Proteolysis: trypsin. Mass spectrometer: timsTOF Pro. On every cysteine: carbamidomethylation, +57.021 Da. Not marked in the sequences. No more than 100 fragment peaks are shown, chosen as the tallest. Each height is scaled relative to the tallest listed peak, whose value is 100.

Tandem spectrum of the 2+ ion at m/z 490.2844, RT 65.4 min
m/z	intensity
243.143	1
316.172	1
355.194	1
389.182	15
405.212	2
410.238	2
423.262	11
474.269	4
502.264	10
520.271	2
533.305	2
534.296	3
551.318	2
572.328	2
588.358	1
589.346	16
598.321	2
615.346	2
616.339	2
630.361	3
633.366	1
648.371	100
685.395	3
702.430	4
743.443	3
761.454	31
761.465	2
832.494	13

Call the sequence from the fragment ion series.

The neutral mass calculated from the precursor m/z 490.2844 and charge 2+ is 978.554 Da.

From a start of water plus a proton (19.018), the y ions read from the C-terminal end:
y? 423.262: +404.244 = a gap (residues unknown)
y? 551.318: +128.056 = Q
y? 648.371: +97.053 = P
y? 761.454: +113.083 = L/I
y? 832.494: +71.040 = A
How far from the last y ion to MH+? 147.07 = F

These steps get as far as FALPQ<404.244>, leaving the gaps open. L = Leu or Ile.

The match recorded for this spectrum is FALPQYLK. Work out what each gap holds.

Gap 404.244 -> YLK (404.242)
Peptide mass: 978.554 Da (calculated).

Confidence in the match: 99%
Peak labels:
y5: 648.371
y6: 761.454
int. PQY: 389.182
y7: 832.494
y3: 423.262
int. LPQY: 502.264
y4-17: 534.296
y4: 551.318
int. QYL: 405.212
y4-18: 533.305
int. ALPQ: 410.238
y5-17^2: 316.172